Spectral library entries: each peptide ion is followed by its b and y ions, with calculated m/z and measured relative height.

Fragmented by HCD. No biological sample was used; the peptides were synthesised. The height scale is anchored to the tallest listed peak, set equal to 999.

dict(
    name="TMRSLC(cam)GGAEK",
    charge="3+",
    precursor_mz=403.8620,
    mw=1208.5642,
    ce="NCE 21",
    data=[
    (147.113, 80, "y1"),
    (202.611, 20, "y4(2+)"),
    (231.121, 40, "y5(2+)"),
    (233.095, 80, "b2"),
    (238.618, 20, "b4(2+)"),
    (276.155, 40, "y2"),
    (295.160, 100, "b5(2+)"),
    (311.137, 280, "y6(2+)"),
    (347.193, 40, "y3"),
    (375.175, 140, "b6(2+)"),
    (389.197, 20, "b3"),
    (432.197, 10, "b8(2+)"),
    (461.235, 819, "y5"),
    (476.229, 90, "b4"),
    (489.245, 999, "y9(2+)"),
    (532.237, 10, "b10(2+)"),
    (554.766, 799, "y10(2+)"),
    (589.313, 400, "b5"),
    (621.266, 500, "y6"),
    (749.343, 40, "b6"),
    (806.365, 10, "b7"),
    (934.423, 20, "b9")
]
)

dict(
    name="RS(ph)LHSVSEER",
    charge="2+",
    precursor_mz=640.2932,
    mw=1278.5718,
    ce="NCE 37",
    data=[
    (175.119, 789, "y1"),
    (304.162, 999, "y2"),
    (324.107, 160, "b2"),
    (422.201, 80, "y7(2+)"),
    (520.236, 140, "y4"),
    (619.305, 140, "y5"),
    (706.337, 340, "y6"),
    (843.396, 280, "y7"),
    (956.480, 290, "y8")
]
)

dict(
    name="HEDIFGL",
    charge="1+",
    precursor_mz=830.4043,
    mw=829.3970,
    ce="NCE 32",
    data=[
    (267.109, 679, "b2"),
    (336.192, 50, "y3"),
    (382.136, 999, "b3"),
    (495.220, 769, "b4"),
    (642.288, 320, "b5"),
    (699.310, 120, "b6")
]
)

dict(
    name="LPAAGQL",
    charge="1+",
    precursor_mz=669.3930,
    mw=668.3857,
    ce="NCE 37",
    data=[
    (132.102, 90, "y1"),
    (211.144, 829, "b2"),
    (260.160, 150, "y2"),
    (282.181, 829, "b3"),
    (317.182, 120, "y3"),
    (353.218, 589, "b4"),
    (388.219, 110, "y4"),
    (410.240, 210, "b5"),
    (538.298, 689, "b6"),
    (556.309, 999, "y6")
]
)

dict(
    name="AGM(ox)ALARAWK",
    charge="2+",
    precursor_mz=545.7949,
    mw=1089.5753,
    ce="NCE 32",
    data=[
    (129.066, 75, "b2"),
    (147.113, 477, "y1"),
    (276.101, 522, "b3"),
    (333.192, 179, "y2"),
    (344.184, 30, "b7(2+)"),
    (347.138, 253, "b4"),
    (372.729, 45, "y6(2+)"),
    (379.703, 45, "b8(2+)"),
    (404.229, 89, "y3"),
    (408.248, 134, "y7(2+)"),
    (460.222, 60, "b5"),
    (472.742, 45, "b9(2+)"),
    (481.766, 507, "y8(2+)"),
    (510.276, 581, "y9(2+)"),
    (531.260, 15, "b6"),
    (560.330, 209, "y4"),
    (631.367, 924, "y5"),
    (744.452, 820, "y6"),
    (758.398, 253, "b8"),
    (815.489, 999, "y7"),
    (944.477, 253, "b9"),
    (962.524, 89, "y8"),
    (1019.545, 30, "y9")
]
)

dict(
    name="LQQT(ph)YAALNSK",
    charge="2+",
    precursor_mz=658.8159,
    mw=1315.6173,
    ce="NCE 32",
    data=[
    (147.113, 190, "y1"),
    (234.145, 390, "y2"),
    (242.150, 999, "b2"),
    (348.188, 749, "y3"),
    (370.208, 180, "b3"),
    (461.272, 529, "y4"),
    (532.309, 749, "y5"),
    (603.346, 999, "y6"),
    (766.409, 649, "y7"),
    (947.423, 70, "y8"),
    (1075.482, 60, "y9")
]
)

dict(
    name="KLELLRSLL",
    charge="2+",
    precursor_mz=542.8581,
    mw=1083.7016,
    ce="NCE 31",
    data=[
    (132.102, 40, "y1"),
    (242.186, 130, "b2"),
    (245.186, 10, "y2"),
    (371.229, 70, "b3"),
    (377.253, 20, "b6(2+)"),
    (420.769, 40, "b7(2+)"),
    (477.311, 200, "b8(2+)"),
    (484.313, 40, "b4"),
    (488.319, 90, "y4"),
    (597.397, 20, "b5"),
    (601.403, 190, "y5"),
    (714.487, 300, "y6"),
    (753.498, 20, "b6"),
    (840.530, 20, "b7"),
    (843.530, 999, "y7"),
    (953.614, 20, "b8"),
    (956.614, 729, "y8")
]
)

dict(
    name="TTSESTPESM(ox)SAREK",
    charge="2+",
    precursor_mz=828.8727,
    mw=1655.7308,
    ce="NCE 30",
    data=[
    (203.103, 97, "b2"),
    (276.155, 12, "y2"),
    (290.135, 24, "b3"),
    (419.177, 73, "b4"),
    (432.257, 37, "y3"),
    (503.294, 12, "y4"),
    (506.209, 37, "b5"),
    (525.748, 134, "y9(2+)"),
    (576.272, 37, "y10(2+)"),
    (590.326, 61, "y5"),
    (607.257, 37, "b6"),
    (619.788, 97, "y11(2+)"),
    (684.309, 61, "y12(2+)"),
    (727.825, 353, "y13(2+)"),
    (737.361, 37, "y6"),
    (778.349, 73, "y14(2+)"),
    (824.393, 122, "y7"),
    (953.436, 37, "y8"),
    (1050.488, 999, "y9"),
    (1151.536, 158, "y10"),
    (1238.568, 207, "y11"),
    (1367.611, 24, "y12"),
    (1454.643, 73, "y13")
]
)